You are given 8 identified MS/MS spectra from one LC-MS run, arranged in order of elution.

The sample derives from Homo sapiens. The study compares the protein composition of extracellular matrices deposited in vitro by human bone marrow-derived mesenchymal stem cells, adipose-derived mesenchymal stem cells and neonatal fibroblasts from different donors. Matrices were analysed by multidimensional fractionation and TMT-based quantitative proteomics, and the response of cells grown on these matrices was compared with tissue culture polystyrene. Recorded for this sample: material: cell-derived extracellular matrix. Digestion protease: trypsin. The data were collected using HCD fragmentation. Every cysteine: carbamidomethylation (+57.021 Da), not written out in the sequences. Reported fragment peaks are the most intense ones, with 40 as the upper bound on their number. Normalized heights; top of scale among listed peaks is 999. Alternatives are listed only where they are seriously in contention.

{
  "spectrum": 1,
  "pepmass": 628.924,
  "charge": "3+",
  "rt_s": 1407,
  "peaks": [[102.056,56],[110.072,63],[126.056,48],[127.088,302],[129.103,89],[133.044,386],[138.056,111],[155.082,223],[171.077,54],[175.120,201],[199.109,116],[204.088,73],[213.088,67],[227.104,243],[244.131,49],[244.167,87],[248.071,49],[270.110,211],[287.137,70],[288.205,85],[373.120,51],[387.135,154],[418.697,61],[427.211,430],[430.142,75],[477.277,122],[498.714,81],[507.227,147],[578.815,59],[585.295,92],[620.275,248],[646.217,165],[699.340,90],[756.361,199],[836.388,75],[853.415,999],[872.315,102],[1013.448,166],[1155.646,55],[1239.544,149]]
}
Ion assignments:
y1 +R	175.120
y2 +L	288.205
y4 +CH	585.295
y5 +N	699.340
y6 +G	756.361
y7 +P	853.415
y7(2+)	427.211
y8 +C	1013.448
y8(2+)	507.227
y10 +PE	1239.544
y10(2+)	620.275
b2 +GP	155.082
b3 +N(deam)	270.110
b4 +C	430.142
b6 +SE	646.217
b8 +PE	872.315
y7-NH3	836.388
y7-NH3(2+)	418.697
y8-NH3(2+)	498.714
a2	127.088
internal-EP-CO	199.109
internal-PN(deam)	213.088
internal-EP	227.104
internal-CS	248.071
internal-PN(deam)C	373.120
internal-PEC	387.135
imm. E	102.056
imm. H	110.072
imm. C(cam)	133.044
Ranked matches:
#1 GPN(deam)CSEPECPGNCHLR (high)
Mods: deamidation on N3
Neutral mass: 1883.750 Da

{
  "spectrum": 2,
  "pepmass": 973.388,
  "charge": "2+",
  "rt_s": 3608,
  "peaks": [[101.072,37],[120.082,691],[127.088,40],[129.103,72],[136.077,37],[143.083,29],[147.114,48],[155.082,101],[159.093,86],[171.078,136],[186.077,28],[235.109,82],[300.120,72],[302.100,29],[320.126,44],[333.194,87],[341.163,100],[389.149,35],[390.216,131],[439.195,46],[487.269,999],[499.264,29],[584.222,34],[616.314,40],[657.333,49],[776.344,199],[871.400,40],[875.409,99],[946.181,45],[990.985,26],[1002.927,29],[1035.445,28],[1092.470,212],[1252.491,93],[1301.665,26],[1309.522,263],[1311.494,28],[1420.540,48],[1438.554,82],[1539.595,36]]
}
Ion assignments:
y1 +K	147.114
y2 +W	333.194
y3 +G	390.216
y4 +P	487.269
y5 +E	616.314
y6 +C	776.344
y7 +V	875.409
y8 +C	1035.445
y9 +G	1092.470
y10 +C	1252.491
y11 +G	1309.522
y12 +E	1438.554
b3 +GN(deam)F	320.126
y1-H2O	129.103
y12-H2O	1420.540
b4-H2O	389.149
internal-PG-CO	127.088
internal-PG	155.082
internal-FS	235.109
internal-PGW	341.163
imm. F	120.082
imm. W	159.093
Ranked matches:
#1 GN(deam)FSTEGCGCVCEPGWK (high)
Mods: deamidation on N2
Neutral mass: 1944.761 Da

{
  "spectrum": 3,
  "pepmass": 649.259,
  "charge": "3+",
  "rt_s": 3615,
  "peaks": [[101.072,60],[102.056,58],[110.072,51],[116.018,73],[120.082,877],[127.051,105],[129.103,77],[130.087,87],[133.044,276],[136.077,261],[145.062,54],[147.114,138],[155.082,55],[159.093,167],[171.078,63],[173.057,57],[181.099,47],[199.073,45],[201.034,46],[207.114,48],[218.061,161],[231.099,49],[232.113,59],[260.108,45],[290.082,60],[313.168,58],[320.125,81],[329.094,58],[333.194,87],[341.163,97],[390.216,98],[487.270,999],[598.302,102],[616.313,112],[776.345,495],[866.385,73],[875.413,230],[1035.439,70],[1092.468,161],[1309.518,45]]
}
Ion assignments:
y1 +K	147.114
y2 +W	333.194
y3 +G	390.216
y4 +P	487.270
y5 +E	616.313
y6 +C	776.345
y7 +V	875.413
y8 +C	1035.439
y9 +G	1092.468
y11 +GC	1309.518
b2 +GN(deam)	173.057
b3 +F	320.125
y1-H2O	129.103
y1-NH3	130.087
y5-H2O	598.302
a2	145.062
internal-PG	155.082
internal-GC	218.061
internal-TE	231.099
internal-CV-CO	232.113
internal-CV	260.108
internal-CE	290.082
internal-PGW	341.163
imm. E	102.056
imm. F	120.082
imm. C(cam)	133.044
imm. W	159.093
Ranked matches:
#1 GN(deam)FSTEGCGCVCEPGWK (high)
Mods: deamidation on N2
Neutral mass: 1944.755 Da

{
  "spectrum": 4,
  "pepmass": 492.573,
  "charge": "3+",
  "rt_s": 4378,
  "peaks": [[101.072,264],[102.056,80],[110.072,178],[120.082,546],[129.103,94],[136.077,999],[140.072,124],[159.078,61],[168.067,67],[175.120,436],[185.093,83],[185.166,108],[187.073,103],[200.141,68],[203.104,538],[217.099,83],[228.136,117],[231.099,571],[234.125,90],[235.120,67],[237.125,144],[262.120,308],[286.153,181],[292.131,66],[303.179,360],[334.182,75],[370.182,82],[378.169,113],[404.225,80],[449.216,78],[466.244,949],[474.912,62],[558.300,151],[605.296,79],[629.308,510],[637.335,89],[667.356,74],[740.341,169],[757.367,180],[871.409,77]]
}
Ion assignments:
y1 +R	175.120
y2 +Q	303.179
y3 +Y	466.244
y4 +Y	629.308
y5 +Q	757.367
y6 +N	871.409
b2 +TE	231.099
b3 +F	378.169
b5 +NL	605.296
y2-NH3	286.153
y3-NH3	449.216
y5-NH3	740.341
a2	203.104
internal-NL-CO	200.141
internal-NL	228.136
internal-FN-CO	234.125
internal-FN	262.120
internal-QY	292.131
imm. Q	101.072
imm. E	102.056
imm. F	120.082
imm. Y	136.077
Ranked matches:
#1 TEFNLNQYYQR (high)
Mods: none
Neutral mass: 1474.697 Da

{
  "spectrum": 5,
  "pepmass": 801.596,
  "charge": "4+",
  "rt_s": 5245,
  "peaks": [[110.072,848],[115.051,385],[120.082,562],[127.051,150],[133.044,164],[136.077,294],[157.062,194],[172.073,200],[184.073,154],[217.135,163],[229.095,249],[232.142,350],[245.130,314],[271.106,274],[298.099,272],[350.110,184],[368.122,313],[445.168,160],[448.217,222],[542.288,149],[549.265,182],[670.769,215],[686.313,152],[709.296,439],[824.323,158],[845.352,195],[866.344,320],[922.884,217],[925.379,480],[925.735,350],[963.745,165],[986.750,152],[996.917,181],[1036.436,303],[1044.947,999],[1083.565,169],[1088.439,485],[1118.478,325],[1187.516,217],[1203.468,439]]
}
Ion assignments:
y2 +GR	232.142
y4 +SE	448.217
y5 +T	549.265
y6 +C	709.296
y7 +D	824.323
y8 +T	925.379
y9 +Y	1088.439
y10 +N(deam)	1203.468
y11(2+) +H	670.769
y14(2+) +YNN	866.344
y15(2+) +L	922.884
y17(2+) +PF	1044.947
y18(2+) +F	1118.478
b2 +GG	115.051
b3 +N	229.095
y17-NH3(2+)	1036.436
internal-GN	172.073
internal-FP-CO	217.135
internal-FP	245.130
internal-CH	298.099
internal-CHF	445.168
imm. H	110.072
imm. F	120.082
imm. C(cam)	133.044
imm. Y	136.077
Ranked matches:
#1 GGNSNGALCHFPFLYNNHN(deam)YTDCTSEGR (high)
Mods: deamidation on N19
Neutral mass: 3202.355 Da

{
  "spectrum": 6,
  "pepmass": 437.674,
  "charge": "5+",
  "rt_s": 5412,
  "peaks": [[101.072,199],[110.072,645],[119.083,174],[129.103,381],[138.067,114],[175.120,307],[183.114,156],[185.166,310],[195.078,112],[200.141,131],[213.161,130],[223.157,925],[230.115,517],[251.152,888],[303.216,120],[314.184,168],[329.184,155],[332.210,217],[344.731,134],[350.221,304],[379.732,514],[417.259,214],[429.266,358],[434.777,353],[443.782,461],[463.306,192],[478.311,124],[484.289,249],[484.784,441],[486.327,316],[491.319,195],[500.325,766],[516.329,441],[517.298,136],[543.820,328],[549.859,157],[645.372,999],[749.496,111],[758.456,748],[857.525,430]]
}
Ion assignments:
y1 +R	175.120
y2 +K	303.216
y3 +N	417.259
y4 +V	516.329
y5 +E	645.372
y6 +I	758.456
y6(2+)	379.732
y7 +V	857.525
y7(2+)	429.266
y9(2+) +TQ	543.820
b2 +HI	251.152
b3 +V	350.221
b4 +L	463.306
b6(2+) +KP	344.731
b8(2+) +PT	443.782
b9(2+) +I	500.325
b10(2+) +V	549.859
y5-H2O(2+)	314.184
y8-H2O(2+)	484.289
y8-NH3(2+)	484.784
b3-H2O	332.210
b8-H2O(2+)	434.777
b9-H2O(2+)	491.319
a2	223.157
internal-IV-CO	185.166
internal-IV	213.161
internal-TQ	230.115
internal-VTQ	329.184
imm. Q	101.072
imm. H	110.072
Ranked matches:
#1 HIVLKPPTIVTQVIEVNKR (high)
Mods: none
Neutral mass: 2183.334 Da

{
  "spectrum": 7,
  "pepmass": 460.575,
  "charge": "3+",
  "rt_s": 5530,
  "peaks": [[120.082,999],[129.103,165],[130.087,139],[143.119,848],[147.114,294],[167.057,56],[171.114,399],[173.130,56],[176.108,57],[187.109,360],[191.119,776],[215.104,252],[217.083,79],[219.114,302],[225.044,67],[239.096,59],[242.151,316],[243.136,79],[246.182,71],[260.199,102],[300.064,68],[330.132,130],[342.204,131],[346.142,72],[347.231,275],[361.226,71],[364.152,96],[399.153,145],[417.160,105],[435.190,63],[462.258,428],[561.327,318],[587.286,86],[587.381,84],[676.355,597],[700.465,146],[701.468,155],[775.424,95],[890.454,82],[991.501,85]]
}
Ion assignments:
y1 +K	147.114
y2 +I	260.199
y3 +S	347.231
y4 +D	462.258
y5 +V	561.327
y6 +D	676.355
y7 +V	775.424
y8 +D	890.454
y9 +T	991.501
b2 +GL	171.114
b3 +A	242.151
y1-H2O	129.103
y1-NH3	130.087
b6-H2O	587.286
a2	143.119
internal-DV-CO	187.109
internal-AF-CO	191.119
internal-DV	215.104
internal-TD	217.083
internal-AF	219.114
internal-DVD	330.132
internal-FTD-H2O	346.142
internal-FTD	364.152
internal-AFTD	435.190
imm. F	120.082
Ranked matches:
#1 GLAFTDVDVDSIK (high)
Mods: none
Neutral mass: 1378.703 Da

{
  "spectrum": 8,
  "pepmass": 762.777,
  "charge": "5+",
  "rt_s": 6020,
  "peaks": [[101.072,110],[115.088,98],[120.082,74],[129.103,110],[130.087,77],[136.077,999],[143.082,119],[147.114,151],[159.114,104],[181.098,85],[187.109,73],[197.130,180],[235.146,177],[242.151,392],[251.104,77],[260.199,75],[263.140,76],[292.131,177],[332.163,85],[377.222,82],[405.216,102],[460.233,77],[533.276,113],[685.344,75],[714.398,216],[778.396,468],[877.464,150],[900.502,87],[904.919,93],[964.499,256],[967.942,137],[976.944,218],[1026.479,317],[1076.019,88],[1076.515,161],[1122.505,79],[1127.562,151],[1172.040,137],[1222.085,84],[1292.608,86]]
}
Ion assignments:
y1 +K	147.114
y2 +L	260.199
y6	778.396
y7 +V	877.464
y8 +S	964.499
y9 +Y	1127.562
b2 +AA	143.082
b3 +V	242.151
b4 +Y	405.216
b5 +Q	533.276
b24(2+)	1292.608
y1-H2O	129.103
y1-NH3	130.087
y6-CH4SO	714.398
y8-CH4SO	900.502
a2	115.088
a4	377.222
internal-SV-CO	159.114
internal-SV	187.109
internal-VY-CO	235.146
internal-YS	251.104
internal-VY	263.140
internal-YQ	292.131
internal-PQPH	460.233
internal-PQPHPQ	685.344
imm. Q	101.072
imm. Y	136.077
Ranked matches:
#1 AAVYQPQPHPQPPPYGHCVTDSGVVYSVGM(ox)QWLK (fairly high)
Mods: oxidation on M30
Neutral mass: 3808.849 Da